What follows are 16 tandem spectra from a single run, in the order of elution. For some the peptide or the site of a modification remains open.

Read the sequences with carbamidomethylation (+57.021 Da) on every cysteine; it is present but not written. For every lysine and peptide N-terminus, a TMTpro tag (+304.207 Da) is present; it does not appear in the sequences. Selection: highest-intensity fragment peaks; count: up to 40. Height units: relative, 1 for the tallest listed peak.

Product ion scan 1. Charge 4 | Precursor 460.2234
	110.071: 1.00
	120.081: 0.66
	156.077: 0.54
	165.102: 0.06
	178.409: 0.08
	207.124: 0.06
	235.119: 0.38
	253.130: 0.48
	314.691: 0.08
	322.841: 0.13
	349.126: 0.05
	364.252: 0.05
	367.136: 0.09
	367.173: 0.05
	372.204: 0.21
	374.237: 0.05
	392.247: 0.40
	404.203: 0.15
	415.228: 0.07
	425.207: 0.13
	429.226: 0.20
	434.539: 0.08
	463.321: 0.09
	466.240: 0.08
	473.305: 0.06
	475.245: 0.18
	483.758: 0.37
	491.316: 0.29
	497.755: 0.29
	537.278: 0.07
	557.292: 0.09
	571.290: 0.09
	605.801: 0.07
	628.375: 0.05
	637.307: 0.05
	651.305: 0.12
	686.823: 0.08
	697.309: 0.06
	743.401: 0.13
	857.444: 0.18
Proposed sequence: SVHDNHFCAVNPH
Est. probability: 0.99
Formula: C73[13C]7H117N23[15N]2O23S; Peptide ends: one end was not made by the enzyme; Order taken from the database: none
Peak annotations: 110.071 (imm H), 120.081 (imm F), 156.077 (y1), 235.119 (y2-H2O), 253.130 (y2), 314.691 (b3 2+), 364.252 (a1), 367.136 (int HDN), 367.173 (y3), 372.204 (b4 2+), 392.247 (b1), 429.226 (b5 2+), 434.539 (b8 3+), 463.321 (a2), 466.240 (y4), 473.305 (b2-H2O), 491.316 (b2), 497.755 (b6 2+), 537.278 (y5), 571.290 (b7 2+), 628.375 (b3), 651.305 (b8 2+), 686.823 (b9 2+), 697.309 (y6), 743.401 (b4), 857.444 (b5)

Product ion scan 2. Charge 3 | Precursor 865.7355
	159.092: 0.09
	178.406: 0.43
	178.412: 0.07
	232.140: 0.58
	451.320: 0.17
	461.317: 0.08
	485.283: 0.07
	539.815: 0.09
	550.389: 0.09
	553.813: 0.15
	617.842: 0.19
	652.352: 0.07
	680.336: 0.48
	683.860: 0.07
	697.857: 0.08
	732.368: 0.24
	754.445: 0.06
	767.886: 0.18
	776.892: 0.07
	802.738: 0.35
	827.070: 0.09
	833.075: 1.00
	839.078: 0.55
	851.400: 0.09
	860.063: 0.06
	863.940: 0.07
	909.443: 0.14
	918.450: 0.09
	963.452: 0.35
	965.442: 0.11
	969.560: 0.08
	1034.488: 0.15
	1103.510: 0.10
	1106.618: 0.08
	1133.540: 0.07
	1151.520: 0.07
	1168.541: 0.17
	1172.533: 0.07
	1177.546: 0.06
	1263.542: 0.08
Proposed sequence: RPWPQHQCS[Phospho]APADLGYDGR
Est. probability: 0.99
Formula: C103[13C]7H165N32[15N]2O35PS; Order taken from the database: P2-Q5, P11-D13, L14-D17, G18-R19
Peak annotations: 159.092 (imm W), 232.140 (y2), 461.317 (b1), 485.283 (b5 2+), 553.813 (b6 2+), 617.842 (b7 2+), 680.336 (y6), 697.857 (b8 2+), 732.368 (b9-H3PO4 2+), 767.886 (b10-H3PO4 2+), 833.075 (precursor-H3PO4 3+), 860.063 (precursor-NH3 3+), 909.443 (b13-H3PO4 2+), 963.452 (y9), 969.560 (b5), 1034.488 (y10), 1103.510 (y11-H3PO4), 1106.618 (b6), 1133.540 (b17-H3PO4 2+), 1263.542 (y12-H3PO4)

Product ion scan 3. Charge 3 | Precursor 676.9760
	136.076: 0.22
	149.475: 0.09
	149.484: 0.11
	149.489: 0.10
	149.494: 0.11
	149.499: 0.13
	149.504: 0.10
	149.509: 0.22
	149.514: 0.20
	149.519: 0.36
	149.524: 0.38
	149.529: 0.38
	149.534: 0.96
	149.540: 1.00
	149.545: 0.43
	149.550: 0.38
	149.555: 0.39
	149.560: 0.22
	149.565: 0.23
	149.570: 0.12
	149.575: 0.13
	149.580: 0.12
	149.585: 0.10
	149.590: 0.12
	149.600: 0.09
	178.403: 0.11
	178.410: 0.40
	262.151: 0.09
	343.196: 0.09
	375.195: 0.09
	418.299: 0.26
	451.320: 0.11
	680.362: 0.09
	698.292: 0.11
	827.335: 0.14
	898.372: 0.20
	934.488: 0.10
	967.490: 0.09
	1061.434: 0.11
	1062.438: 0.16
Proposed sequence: IM[Oxidation]DSAQYAEFCESR isolated at M+2
Est. probability: 0.50
Also possible: IM[Oxidation]DSAQ[Deamidated]YAEFCESR isolated at M+1, 0.25
Peak annotations, taking the likeliest candidate: 136.076 (imm Y), 262.151 (y2), 418.299 (b1), 680.362 (b3), 698.292 (y5), 827.335 (y6), 898.372 (y7), 1061.434 (y8), 1062.438 (y8 isotope)

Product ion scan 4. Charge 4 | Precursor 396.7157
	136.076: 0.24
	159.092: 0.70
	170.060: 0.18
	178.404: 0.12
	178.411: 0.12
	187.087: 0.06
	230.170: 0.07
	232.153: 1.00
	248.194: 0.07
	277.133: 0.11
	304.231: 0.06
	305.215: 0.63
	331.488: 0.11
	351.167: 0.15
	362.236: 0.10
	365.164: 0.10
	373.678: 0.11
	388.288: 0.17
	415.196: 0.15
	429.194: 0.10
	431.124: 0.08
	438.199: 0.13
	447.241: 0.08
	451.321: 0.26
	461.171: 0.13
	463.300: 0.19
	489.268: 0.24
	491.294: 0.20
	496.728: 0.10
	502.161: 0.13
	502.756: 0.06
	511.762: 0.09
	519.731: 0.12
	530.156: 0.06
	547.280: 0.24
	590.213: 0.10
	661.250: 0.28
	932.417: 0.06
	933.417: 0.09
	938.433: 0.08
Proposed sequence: WAEQYLK with a calcium ion in place of two protons (+37.947 Da) (unlocalised)
Est. probability: 0.45
Peak annotations: 136.076 (imm Y), 159.092 (imm W), 305.215 (tag ion), 451.321 (y1), 463.300 (a1), 491.294 (b1), 502.756 (y5-H2O 2+), 511.762 (y5 2+), 530.156 (int AE[Cation:Ca]QY), 547.280 (y6 2+)

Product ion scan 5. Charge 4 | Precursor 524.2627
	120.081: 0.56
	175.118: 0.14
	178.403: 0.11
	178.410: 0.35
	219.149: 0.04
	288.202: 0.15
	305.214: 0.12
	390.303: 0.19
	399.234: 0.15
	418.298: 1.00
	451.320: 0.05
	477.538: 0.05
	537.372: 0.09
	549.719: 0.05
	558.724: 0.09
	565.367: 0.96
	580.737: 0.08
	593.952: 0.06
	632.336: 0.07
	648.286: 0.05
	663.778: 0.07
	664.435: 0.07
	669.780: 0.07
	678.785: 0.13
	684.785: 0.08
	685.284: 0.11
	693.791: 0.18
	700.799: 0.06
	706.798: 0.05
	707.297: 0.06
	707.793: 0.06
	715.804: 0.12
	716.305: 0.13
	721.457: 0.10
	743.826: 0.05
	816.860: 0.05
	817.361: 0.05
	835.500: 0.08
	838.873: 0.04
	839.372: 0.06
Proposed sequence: IFVGNVSAACTSQELR and a calcium ion in place of two protons (+37.947 Da), position not fixed by the fragments
Est. probability: 0.90
Peak annotations: 120.081 (imm F), 175.118 (y1), 288.202 (y2), 305.214 (tag ion), 390.303 (a1), 418.298 (b1), 537.372 (a2), 565.367 (b2), 580.737 (y10 2+), 664.435 (b3), 678.785 (y12-NH3 2+), 706.798 (y13-H2O 2+), 707.297 (y13-NH3 2+), 707.793 (y13-NH3 2+ isotope), 715.804 (y13 2+), 716.305 (y13 2+ isotope), 721.457 (b4), 835.500 (b5), 838.873 (y15 2+), 839.372 (y15 2+ isotope)

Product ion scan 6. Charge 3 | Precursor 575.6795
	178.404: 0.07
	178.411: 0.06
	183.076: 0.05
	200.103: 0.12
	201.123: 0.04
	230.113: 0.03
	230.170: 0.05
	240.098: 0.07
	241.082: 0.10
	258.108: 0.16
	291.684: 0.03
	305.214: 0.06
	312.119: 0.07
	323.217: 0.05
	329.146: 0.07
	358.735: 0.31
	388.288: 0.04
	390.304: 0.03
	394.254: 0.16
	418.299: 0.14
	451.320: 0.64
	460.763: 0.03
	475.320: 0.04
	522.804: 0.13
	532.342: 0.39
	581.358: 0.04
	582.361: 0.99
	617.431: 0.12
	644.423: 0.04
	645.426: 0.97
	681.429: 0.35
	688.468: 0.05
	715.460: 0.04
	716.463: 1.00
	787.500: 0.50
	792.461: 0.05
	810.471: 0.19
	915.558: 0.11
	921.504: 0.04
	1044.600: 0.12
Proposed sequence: IGGLAAQEVMK
Est. probability: 0.99
Formula: C64[13C]14H135N15[15N]4O21S; Peptide ends: one end was not made by the enzyme; Order taken from the database: none
Peak annotations: 200.103 (int AQ), 230.113 (int QE-CO), 240.098 (int QE-H2O), 258.108 (int QE), 291.684 (y2 2+), 305.214 (tag ion), 329.146 (int AQE), 390.304 (a1), 418.299 (b1), 451.320 (y1), 460.763 (y5-H2O 2+), 475.320 (b2), 532.342 (b3), 582.361 (y2), 617.431 (a4), 645.426 (b4), 681.429 (y3), 688.468 (a5), 716.463 (b5), 787.500 (b6), 792.461 (y4-H2O), 810.471 (y4), 915.558 (b7), 921.504 (y5-NH3), 1044.600 (b8)

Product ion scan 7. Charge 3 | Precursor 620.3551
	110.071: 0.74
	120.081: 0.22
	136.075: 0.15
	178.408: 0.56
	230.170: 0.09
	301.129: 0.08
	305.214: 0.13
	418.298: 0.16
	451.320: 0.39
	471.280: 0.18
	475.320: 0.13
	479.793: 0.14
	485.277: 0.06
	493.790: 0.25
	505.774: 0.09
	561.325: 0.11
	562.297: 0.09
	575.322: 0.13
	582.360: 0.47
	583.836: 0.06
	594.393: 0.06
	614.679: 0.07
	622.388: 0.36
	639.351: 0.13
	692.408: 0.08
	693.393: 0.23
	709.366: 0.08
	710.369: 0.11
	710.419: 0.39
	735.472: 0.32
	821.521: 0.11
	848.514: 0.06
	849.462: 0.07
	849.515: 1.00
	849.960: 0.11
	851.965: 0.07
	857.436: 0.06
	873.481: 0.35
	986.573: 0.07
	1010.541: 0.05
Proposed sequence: LGFLNHYQMK
Est. probability: 0.99
Formula: C74[13C]14H137N17[15N]4O20S; Peptide ends: one end was not made by the enzyme; Order taken from the database: none
Peak annotations: 110.071 (imm H), 120.081 (imm F), 136.075 (imm Y), 301.129 (int HY), 305.214 (tag ion), 418.298 (b1), 451.320 (y1), 475.320 (b2), 485.277 (b6-NH3 2+), 493.790 (b6 2+), 505.774 (y5 2+), 575.322 (b7 2+), 582.360 (y2), 594.393 (a3), 614.679 (precursor-NH3 3+), 622.388 (b3), 639.351 (b8 2+), 692.408 (y3-H2O), 693.393 (y3-NH3), 710.419 (y3), 735.472 (b4), 821.521 (a5), 849.515 (b5), 873.481 (y4), 986.573 (b6), 1010.541 (y5)

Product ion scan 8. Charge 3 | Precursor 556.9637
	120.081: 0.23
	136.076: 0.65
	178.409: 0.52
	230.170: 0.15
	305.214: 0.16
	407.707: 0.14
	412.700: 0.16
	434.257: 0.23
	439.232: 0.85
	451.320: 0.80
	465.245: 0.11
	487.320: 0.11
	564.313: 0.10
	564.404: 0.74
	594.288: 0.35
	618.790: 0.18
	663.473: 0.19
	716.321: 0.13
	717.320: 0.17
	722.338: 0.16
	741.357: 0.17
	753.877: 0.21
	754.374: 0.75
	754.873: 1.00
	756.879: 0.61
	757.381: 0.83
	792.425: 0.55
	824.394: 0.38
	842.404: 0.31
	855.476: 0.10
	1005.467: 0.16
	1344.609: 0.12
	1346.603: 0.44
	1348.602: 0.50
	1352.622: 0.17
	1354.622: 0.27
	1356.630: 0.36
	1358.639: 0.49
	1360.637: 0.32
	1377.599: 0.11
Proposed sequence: CVIDICMK with a sodium ion in place of a proton (+21.982 Da); the site is not settled
Est. probability: 0.40
Peak annotations: 305.214 (tag ion), 451.320 (y1), 465.245 (b1), 564.313 (b2), 855.476 (y4)

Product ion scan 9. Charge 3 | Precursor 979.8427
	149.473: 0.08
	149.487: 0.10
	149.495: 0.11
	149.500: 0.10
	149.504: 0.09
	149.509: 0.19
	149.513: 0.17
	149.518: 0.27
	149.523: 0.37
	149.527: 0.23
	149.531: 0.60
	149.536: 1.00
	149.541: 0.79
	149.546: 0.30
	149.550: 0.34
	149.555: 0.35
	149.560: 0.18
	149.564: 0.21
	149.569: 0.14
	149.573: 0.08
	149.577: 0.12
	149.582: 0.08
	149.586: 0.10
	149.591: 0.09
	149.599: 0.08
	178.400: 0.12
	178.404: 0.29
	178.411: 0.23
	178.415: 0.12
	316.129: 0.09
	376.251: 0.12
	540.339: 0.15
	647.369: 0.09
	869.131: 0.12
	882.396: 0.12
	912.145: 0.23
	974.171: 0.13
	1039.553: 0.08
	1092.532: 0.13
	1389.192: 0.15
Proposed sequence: AAAEKPEEQGPEPLPISTQEW with a sodium ion in place of a proton (+21.982 Da) (unlocalised)
Est. probability: 0.40
Peak annotations: 316.129 (y2-H2O), 376.251 (b1), 540.339 (b5 2+), 647.369 (b4), 974.171 (precursor-NH3 3+), 1039.553 (b14 2+)

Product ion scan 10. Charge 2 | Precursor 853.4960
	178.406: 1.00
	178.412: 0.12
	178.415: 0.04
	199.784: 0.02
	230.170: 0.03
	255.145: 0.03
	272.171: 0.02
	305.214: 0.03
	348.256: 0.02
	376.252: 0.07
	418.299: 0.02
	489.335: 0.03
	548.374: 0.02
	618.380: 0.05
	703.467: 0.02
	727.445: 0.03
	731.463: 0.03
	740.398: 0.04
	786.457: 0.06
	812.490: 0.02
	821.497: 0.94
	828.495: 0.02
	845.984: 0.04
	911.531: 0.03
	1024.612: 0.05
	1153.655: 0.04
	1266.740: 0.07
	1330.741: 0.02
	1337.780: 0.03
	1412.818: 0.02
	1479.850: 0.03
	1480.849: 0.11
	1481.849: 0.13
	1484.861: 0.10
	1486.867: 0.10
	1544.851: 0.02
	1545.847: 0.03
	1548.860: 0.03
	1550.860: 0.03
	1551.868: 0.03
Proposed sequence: ALELM[Oxidation]TVLVGSPR
Est. probability: 0.90
Formula: C69[13C]7H133N17[15N]2O22S; Peptide ends: one end was not made by the enzyme; Order taken from the database: V7-S11, P12-R13
Peak annotations: 255.145 (y2-NH3), 272.171 (y2), 305.214 (tag ion), 348.256 (a1), 376.252 (b1), 489.335 (b2), 618.380 (b3), 703.467 (a4), 727.445 (y7), 731.463 (b4), 821.497 (precursor-CH4SO 2+), 828.495 (y8), 911.531 (y9-CH4SO), 1024.612 (y10-CH4SO), 1153.655 (y11-CH4SO), 1266.740 (y12-CH4SO), 1330.741 (y12)

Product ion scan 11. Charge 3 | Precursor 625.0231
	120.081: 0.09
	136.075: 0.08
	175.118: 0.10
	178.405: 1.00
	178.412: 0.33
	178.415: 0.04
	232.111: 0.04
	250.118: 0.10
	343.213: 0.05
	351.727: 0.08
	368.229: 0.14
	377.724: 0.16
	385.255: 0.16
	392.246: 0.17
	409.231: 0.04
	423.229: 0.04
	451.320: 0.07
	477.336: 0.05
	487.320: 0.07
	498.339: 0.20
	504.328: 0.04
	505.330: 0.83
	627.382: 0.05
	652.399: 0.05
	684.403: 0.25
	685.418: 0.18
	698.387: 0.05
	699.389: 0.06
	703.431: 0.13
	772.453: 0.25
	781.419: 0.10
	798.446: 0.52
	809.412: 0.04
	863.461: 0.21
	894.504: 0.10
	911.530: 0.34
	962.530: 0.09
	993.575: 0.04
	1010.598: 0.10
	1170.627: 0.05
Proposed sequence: SIPTCVLNGELPLR
Est. probability: 0.99
Formula: C76[13C]7H142N20[15N]2O24S; Peptide ends: one end was not made by the enzyme; Order taken from the database: P3-T4, P12-L13
Peak annotations: 175.118 (y1), 368.229 (y3-NH3), 385.255 (y3), 392.246 (b1), 477.336 (a2), 487.320 (b2-H2O), 498.339 (y4), 505.330 (b2), 627.382 (y5), 684.403 (y6), 685.418 (b4-H2O), 703.431 (b4), 781.419 (y7-NH3), 798.446 (y7), 863.461 (b5), 894.504 (y8-NH3), 911.530 (y8), 962.530 (b6), 993.575 (y9-NH3), 1010.598 (y9), 1170.627 (y10)

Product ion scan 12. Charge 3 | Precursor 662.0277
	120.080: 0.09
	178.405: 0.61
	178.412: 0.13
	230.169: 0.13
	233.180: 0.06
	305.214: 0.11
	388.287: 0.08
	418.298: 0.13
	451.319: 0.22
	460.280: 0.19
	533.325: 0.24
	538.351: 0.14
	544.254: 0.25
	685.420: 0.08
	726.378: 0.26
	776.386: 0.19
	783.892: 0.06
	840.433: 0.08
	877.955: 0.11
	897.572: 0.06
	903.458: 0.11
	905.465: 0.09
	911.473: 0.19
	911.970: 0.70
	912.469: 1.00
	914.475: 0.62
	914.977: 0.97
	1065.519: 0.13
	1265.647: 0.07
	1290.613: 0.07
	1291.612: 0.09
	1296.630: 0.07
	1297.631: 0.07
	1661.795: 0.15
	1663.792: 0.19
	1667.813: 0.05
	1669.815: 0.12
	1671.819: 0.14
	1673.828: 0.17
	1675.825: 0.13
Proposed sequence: LDSVACDVLFSK, carrying a sodium ion in place of a proton (+21.982 Da) at an undetermined site
Est. probability: 0.90
Peak annotations: 120.080 (imm F), 305.214 (tag ion), 418.298 (b1), 451.319 (y1), 533.325 (b2), 538.351 (y2), 685.420 (y3), 726.378 (y10 2+), 783.892 (y11 2+), 897.572 (y5), 1265.647 (y8)

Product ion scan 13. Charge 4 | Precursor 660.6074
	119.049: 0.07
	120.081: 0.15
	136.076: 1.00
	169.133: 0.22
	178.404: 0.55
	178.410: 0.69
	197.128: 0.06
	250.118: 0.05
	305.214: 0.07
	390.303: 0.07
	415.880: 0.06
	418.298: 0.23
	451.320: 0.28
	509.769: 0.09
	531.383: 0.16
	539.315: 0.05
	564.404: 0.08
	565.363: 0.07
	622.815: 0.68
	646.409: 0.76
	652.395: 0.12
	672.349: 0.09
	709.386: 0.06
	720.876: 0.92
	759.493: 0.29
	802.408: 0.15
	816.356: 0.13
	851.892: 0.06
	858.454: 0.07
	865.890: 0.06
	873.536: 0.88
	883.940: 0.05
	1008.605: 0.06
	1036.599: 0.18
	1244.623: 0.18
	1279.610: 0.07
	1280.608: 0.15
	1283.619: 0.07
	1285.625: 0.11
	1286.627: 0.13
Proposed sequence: IIDINYYPVPEACLSNK, carrying a sodium ion in place of a proton (+21.982 Da) at an undetermined site
Est. probability: 0.90
Peak annotations: 136.076 (imm Y), 169.133 (int PV-CO), 197.128 (int PV), 305.214 (tag ion), 390.303 (a1), 418.298 (b1), 451.320 (y1), 531.383 (b2), 565.363 (y2), 622.815 (y8 2+), 646.409 (b3), 652.395 (y3), 672.349 (y9 2+), 720.876 (y10 2+), 759.493 (b4), 802.408 (y11 2+), 873.536 (b5), 883.940 (y12 2+), 1008.605 (a6), 1036.599 (b6), 1244.623 (y8)

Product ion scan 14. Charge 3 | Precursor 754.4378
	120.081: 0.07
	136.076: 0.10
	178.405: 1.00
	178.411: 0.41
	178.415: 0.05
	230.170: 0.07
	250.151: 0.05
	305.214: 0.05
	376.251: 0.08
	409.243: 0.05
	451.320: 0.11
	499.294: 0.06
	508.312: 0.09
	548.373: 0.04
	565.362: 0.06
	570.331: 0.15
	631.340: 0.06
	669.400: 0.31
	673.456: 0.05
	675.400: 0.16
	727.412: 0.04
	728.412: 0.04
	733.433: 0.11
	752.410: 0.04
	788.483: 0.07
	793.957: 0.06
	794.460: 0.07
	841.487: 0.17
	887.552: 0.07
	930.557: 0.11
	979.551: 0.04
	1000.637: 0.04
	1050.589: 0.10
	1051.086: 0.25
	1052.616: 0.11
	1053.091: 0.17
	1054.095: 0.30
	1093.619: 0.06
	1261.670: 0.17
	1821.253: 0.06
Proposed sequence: ALADIVIPQEYGITK + a sodium ion in place of a proton (+21.982 Da) (site open)
Est. probability: 0.40
Peak annotations: 136.076 (imm Y), 305.214 (tag ion), 376.251 (b1), 451.320 (y1), 631.340 (y8 2+), 675.400 (b4), 728.412 (y10-H2O 2+), 788.483 (b5), 793.957 (y11 2+), 794.460 (y11 2+ isotope), 887.552 (b6), 1000.637 (b7), 1261.670 (y8)

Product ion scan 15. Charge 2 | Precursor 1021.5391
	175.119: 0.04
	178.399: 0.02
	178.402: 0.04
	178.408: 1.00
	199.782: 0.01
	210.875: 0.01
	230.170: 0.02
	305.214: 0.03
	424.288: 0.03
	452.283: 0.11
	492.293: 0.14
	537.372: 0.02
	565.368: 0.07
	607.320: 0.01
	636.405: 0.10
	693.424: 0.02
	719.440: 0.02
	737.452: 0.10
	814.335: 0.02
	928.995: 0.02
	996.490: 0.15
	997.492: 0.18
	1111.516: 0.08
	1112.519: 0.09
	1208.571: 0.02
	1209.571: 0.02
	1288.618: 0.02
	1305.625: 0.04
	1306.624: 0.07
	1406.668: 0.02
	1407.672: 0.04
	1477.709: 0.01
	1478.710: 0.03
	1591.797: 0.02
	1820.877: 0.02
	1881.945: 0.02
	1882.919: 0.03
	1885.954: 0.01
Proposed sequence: FLATPPN[Deamidated]GNFADAVFR
Est. probability: 0.98
Formula: C89[13C]7H141N21[15N]2O26; Order taken from the database: G8-A11, A13-F15
Peak annotations: 175.119 (y1), 305.214 (tag ion), 424.288 (a1), 452.283 (b1), 492.293 (y4), 537.372 (a2), 565.368 (b2), 607.320 (y5), 636.405 (b3), 719.440 (b4-H2O), 737.452 (b4), 996.490 (y9), 997.492 (y9 isotope), 1111.516 (y10), 1112.519 (y10 isotope), 1208.571 (y11), 1305.625 (y12), 1406.668 (y13), 1477.709 (y14)

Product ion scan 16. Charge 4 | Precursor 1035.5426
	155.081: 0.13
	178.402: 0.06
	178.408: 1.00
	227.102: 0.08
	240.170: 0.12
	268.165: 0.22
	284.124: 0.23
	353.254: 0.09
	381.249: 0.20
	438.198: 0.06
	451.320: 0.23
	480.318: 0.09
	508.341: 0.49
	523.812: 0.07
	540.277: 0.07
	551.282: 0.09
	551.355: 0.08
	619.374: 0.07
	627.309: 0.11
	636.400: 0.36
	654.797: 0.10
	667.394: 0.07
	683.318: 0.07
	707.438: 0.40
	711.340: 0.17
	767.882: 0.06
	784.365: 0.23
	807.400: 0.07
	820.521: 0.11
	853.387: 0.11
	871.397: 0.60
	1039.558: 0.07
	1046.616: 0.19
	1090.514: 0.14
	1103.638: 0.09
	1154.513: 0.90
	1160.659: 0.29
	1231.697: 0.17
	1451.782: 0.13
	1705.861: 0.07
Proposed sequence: CM[Oxidation]ATSPGEPGLLVAPVSQQSPFLGYAGGPELAQGK
Est. probability: 0.90
Formula: C171[13C]14H294N42[15N]4O56S2; Peptide ends: one end was not made by the enzyme; Order taken from the database: C1-A3, P6-E8, P9-L23, G24-Y25, P29-E30
Peak annotations: 155.081 (int PG), 227.102 (int EP), 268.165 (int PGL), 284.124 (int PGE), 381.249 (int PGLL), 438.198 (int PGEPG), 451.320 (y1), 480.318 (int PGLLV), 508.341 (y2), 523.812 (y7 2+), 540.277 (int PVSQQ), 551.282 (int PGEPGL), 551.355 (int PGLLVA), 619.374 (y3-NH3), 627.309 (int PVSQQS), 636.400 (y3), 683.318 (b3), 707.438 (y4), 784.365 (b4), 807.400 (b5-CH4SO), 820.521 (y5), 853.387 (b5-H2O), 871.397 (b5), 1046.616 (y7), 1090.514 (b8-CH4SO), 1103.638 (y8), 1154.513 (b8), 1160.659 (y9), 1231.697 (y10), 1451.782 (y12)

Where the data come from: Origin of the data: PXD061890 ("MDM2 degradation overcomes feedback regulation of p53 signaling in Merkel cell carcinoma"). Sampled organism(s): Homo sapiens. Enzymatic digestion was performed using trypsin. Spectra from Orbitrap Fusion Lumos, fragmentation method HCD.